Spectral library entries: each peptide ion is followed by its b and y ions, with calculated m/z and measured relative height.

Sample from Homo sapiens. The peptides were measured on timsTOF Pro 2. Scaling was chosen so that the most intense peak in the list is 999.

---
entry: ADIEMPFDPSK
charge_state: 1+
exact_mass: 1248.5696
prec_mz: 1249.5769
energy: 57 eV
masses: [331.198, 429.198, 446.225, 560.238, 657.291, 690.346, 821.386, 919.387, 950.429, 1016.439, 1063.513]
heights: [263, 421, 231, 368, 147, 999, 515, 431, 505, 126, 116]
annotation: ["y3", "b4", "y4", "b5", "b6", "y6", "y7", "b8", "y8", "b9", "y9"]

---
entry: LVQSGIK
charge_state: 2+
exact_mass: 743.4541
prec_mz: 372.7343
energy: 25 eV
masses: [260.197, 317.218, 341.218, 404.250, 485.272, 532.309, 631.377]
heights: [388, 215, 190, 327, 327, 999, 448]
annotation: ["y2", "y3", "b3", "y4", "b5", "y5", "y6"]

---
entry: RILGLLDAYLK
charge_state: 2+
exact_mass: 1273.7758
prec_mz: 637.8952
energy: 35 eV
masses: [260.197, 383.277, 423.260, 440.298, 494.297, 553.382, 609.324, 666.466, 722.408, 781.493, 835.492, 852.530, 1015.594, 1128.678]
heights: [632, 788, 489, 88, 517, 612, 292, 741, 380, 999, 68, 401, 564, 523]
annotation: ["y2", "b3", "y3", "b4", "y4", "b5", "y5", "b6", "y6", "b7", "y7", "b8", "b9", "b10"]

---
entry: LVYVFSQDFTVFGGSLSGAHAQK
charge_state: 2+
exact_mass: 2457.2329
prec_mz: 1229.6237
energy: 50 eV
masses: [376.223, 475.292, 611.326, 622.360, 698.358, 811.442, 898.474, 955.496, 1012.517, 1159.585, 1200.594, 1299.662, 1359.702]
heights: [122, 402, 134, 329, 268, 402, 353, 695, 122, 658, 999, 256, 122]
annotation: ["b3", "b4", "y6", "b5", "y7", "y8", "y9", "y10", "y11", "y12", "b10", "b11", "y14"]

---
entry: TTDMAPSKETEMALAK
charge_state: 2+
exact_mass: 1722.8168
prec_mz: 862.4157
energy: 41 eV
masses: [218.150, 318.130, 331.234, 402.271, 449.170, 520.207, 533.312, 662.354, 704.292, 763.402, 832.387, 892.444, 961.430, 1020.539, 1062.477, 1107.571, 1191.520, 1204.624, 1275.661, 1322.560, 1393.597, 1406.702, 1506.682, 1577.719]
heights: [247, 999, 467, 412, 935, 614, 678, 394, 367, 559, 92, 119, 101, 128, 330, 192, 412, 944, 266, 192, 284, 293, 183, 128]
annotation: ["y2", "b3", "y3", "y4", "b4", "b5", "y5", "y6", "b7", "y7", "b8", "y8", "b9", "y9", "b10", "y10", "b11", "y11", "y12", "b12", "b13", "y13", "b14", "b15"]

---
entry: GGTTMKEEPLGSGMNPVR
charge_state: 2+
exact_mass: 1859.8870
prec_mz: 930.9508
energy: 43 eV
masses: [485.283, 760.377, 817.398, 930.483, 931.419, 1044.503, 1376.618, 1413.715, 1544.756]
heights: [970, 162, 411, 661, 999, 735, 720, 426, 147]
annotation: ["y4", "y7", "y8", "y9", "b9", "b10", "b14", "y13", "y14"]

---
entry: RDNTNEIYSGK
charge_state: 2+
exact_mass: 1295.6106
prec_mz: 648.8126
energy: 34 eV
masses: [272.135, 291.166, 454.230, 567.314, 601.269, 730.311, 843.396, 1006.459, 1093.491, 1150.512]
heights: [430, 314, 871, 244, 290, 999, 604, 511, 546, 604]
annotation: ["b2", "y3", "y4", "y5", "b5", "b6", "b7", "b8", "b9", "b10"]

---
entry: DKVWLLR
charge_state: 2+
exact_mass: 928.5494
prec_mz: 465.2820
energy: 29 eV
masses: [244.129, 288.203, 343.198, 401.287, 529.277, 587.366, 686.435]
heights: [30, 164, 289, 225, 30, 999, 550]
annotation: ["b2", "y2", "b3", "y3", "b4", "y4", "y5"]

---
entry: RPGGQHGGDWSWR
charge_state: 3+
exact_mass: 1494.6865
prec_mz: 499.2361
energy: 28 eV
masses: [254.161, 311.183, 317.164, 345.675, 361.198, 368.204, 431.699, 432.193, 448.230, 496.263, 500.723, 524.739, 621.774, 633.322, 634.310, 670.300, 747.365, 749.337, 806.358, 862.391, 863.379, 1000.438, 1321.582]
heights: [215, 64, 668, 859, 354, 139, 75, 250, 238, 999, 540, 395, 139, 430, 505, 343, 320, 302, 75, 168, 302, 151, 64]
annotation: ["b2", "b3", "b6^2", "b7^2", "y2", "b4", "b9^2", "y7^2", "y3", "b5", "y8^2", "b10^2", "y11^2", "b6", "y4", "y12^2", "b8", "y5", "y6", "b9", "y7", "y8", "b12"]

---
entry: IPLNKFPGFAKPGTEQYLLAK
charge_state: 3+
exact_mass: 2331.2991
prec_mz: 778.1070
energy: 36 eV
masses: [211.144, 218.150, 331.234, 438.271, 444.318, 543.311, 560.306, 566.366, 607.358, 607.381, 624.353, 659.872, 713.434, 734.919, 810.443, 863.470, 864.483, 867.509, 883.977, 945.001, 948.025, 1001.543, 1005.046, 1014.577, 1022.552, 1058.085, 1061.588, 1085.614, 1093.604, 1119.604, 1213.709, 1247.699, 1318.737, 1619.879]
heights: [494, 729, 776, 153, 494, 635, 999, 458, 588, 376, 552, 564, 282, 670, 635, 482, 552, 341, 517, 881, 447, 364, 458, 470, 235, 811, 423, 447, 153, 928, 505, 576, 670, 129]
annotation: ["b2", "y2", "y3", "b4", "y4", "b10^2", "y10^2", "b5", "b11^2", "y5", "y11^2", "y12^2", "b6", "b14^2", "y15^2", "b16^2", "y7", "b8", "y16^2", "b17^2", "y17^2", "b18^2", "y18^2", "b9", "y9", "b19^2", "y19^2", "b10", "b20^2", "y10", "b11", "y11", "y12", "y15"]

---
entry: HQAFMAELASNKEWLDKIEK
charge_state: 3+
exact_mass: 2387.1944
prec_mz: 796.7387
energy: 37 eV
masses: [266.125, 276.155, 316.684, 337.162, 389.239, 408.179, 464.721, 484.230, 517.334, 594.835, 615.271, 632.361, 651.856, 664.824, 686.308, 695.372, 729.346, 730.891, 745.445, 787.433, 815.350, 851.954, 887.473, 928.435, 931.525, 936.441, 952.993, 999.472, 1000.488, 1026.527, 1057.030, 1060.567, 1062.046, 1086.504, 1126.075, 1188.662, 1200.547, 1460.774]
heights: [390, 999, 460, 220, 220, 929, 110, 250, 410, 210, 440, 929, 739, 350, 679, 270, 539, 160, 819, 230, 100, 100, 270, 400, 529, 480, 220, 100, 350, 679, 549, 470, 370, 390, 260, 120, 240, 130]
annotation: ["b2", "y2", "y5^2", "b3", "y3", "b7^2", "b8^2", "b4", "y4", "y9^2", "b5", "y5", "y10^2", "b12^2", "b6", "y11^2", "b13^2", "y12^2", "y6", "y13^2", "b7", "y14^2", "y15^2", "b8", "y7", "b16^2", "y16^2", "b9", "b17^2", "y17^2", "b18^2", "y8", "y18^2", "b10", "y19^2", "y9", "b11", "y12"]